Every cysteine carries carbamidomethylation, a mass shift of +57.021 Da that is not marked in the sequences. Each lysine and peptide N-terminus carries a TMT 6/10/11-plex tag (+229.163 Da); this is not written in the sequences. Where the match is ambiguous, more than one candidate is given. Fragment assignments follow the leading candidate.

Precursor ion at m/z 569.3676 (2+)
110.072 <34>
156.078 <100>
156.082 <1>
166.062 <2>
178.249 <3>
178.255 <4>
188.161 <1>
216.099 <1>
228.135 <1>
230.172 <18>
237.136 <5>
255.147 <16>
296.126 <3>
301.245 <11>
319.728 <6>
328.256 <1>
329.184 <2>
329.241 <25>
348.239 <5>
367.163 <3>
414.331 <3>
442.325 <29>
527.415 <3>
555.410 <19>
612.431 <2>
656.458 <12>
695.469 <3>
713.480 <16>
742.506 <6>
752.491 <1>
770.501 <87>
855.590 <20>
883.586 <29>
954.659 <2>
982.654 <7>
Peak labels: y1 +H 156.078; y2 +V 255.147; b1 +V 329.241; b2 +I 442.325; b3 +L 555.410; b4 +T 656.458; b5 +G 713.480; b6 +G 770.501; b7 +I 883.586; b8 +V 982.654; y2-H2O 237.136; b5-H2O 695.469; b6-H2O 752.491; a1 301.245; a2 414.331; a3 527.415; a6 742.506; a7 855.590; a8 954.659; internal TGG 216.099; internal GGI 228.135; internal LTGG 329.184; immonium H 110.072; whole tag 230.172
What it could be:
#1 VILTGGIVH (very strong, 99%)
Monoisotopic mass: 1136.7120 Da
Explained intensity: 94%
Cleavages seen: 8 of 8
Protein: Uncharacterized protein (Dhaf_1524, B8FP51)
Taxon: Desulfitobacterium hafniense
Residues whose order the peaks leave open: none

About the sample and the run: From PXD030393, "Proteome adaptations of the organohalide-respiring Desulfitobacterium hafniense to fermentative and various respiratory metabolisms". Taxonomy: Desulfitobacterium hafniense DCB-2. Sample conditions: strain: DCB-2; material: cells; extract: OFF-Gel peptide fraction; fraction: 10. The peptides result from digestion with trypsin. Instrument: Orbitrap Fusion Lumos (fragmentation by HCD).